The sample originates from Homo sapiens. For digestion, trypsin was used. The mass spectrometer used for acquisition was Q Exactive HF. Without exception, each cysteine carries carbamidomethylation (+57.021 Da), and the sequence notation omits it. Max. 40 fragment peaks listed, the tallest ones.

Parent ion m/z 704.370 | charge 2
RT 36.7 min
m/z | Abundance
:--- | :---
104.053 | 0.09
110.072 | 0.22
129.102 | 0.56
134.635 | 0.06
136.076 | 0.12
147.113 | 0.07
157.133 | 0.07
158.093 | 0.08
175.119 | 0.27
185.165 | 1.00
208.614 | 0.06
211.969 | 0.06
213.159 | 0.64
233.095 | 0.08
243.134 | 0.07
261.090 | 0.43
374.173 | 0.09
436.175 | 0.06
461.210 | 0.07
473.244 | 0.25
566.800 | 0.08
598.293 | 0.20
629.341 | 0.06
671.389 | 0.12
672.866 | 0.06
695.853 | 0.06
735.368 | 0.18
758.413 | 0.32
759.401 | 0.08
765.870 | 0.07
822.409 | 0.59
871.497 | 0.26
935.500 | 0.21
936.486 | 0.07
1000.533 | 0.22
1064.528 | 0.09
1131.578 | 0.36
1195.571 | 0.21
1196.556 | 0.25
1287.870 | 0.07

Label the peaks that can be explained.
104.053 = M immonium, 129.102 = y1-H2O, 147.113 = y1, 185.165 = a2, 213.159 = b2, 233.095 = int(ME-CO), 243.134 = int(EL), 261.090 = int(ME), 374.173 = int(MEL), 473.244 = b4, 598.293 = y10++, 695.853 = precursor-NH3++, 735.368 = y6, 758.413 = y7-CH4SO, 822.409 = y7, 871.497 = y8-CH4SO, 935.500 = y8, 1000.533 = y9-CH4SO, 1064.528 = y9, 1131.578 = y10-CH4SO, 1195.571 = y10

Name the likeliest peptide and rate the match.
LVMELSGEM(ox)VRK (0.99)

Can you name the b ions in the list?
b2 and b4.

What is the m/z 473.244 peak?
That's b4 at m/z 473.244, in other words the first 4 residues (LVME), charge 1+.